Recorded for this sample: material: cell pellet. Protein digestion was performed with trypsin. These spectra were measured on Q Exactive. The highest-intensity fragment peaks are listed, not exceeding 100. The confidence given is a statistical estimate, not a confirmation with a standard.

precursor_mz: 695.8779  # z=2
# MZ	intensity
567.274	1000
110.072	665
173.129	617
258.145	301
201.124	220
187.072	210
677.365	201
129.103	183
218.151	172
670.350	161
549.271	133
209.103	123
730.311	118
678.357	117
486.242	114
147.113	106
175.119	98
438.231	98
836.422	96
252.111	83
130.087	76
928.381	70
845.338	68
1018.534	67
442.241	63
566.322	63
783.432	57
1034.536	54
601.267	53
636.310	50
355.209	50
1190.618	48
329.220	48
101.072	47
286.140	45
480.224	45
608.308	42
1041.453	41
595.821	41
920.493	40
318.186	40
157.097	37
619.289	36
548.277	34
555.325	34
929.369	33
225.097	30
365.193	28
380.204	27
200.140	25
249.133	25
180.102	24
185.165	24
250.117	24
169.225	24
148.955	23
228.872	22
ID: TVGVNHIDISHAK [high, 99%]
Modified residues: none; Share of listed intensity explained: 54%; Bonds covered: 11 of 12; Protein match: 4-phosphoerythronate dehydrogenase (pdxB, A0A0B7GX89); Measured neutral mass: 1389.741 Da
Assigned peaks:
110.072,immonium H
129.103,y1-H2O
130.087,y1-NH3
147.113,y1
157.097,int. VG
173.129,a2
200.140,y2-H2O
201.124,b2
209.103,int. HA
218.151,y2
225.097,int. SH
252.111,int. NH
258.145,b3
355.209,y3
365.193,int. NHI
442.241,y4
480.224,int. NHID
555.325,y5
595.821,y11²⁺
608.308,b6
670.350,y6
783.432,y7
836.422,b8
920.493,y8
1018.534,b10-H2O
1034.536,y9
1190.618,y11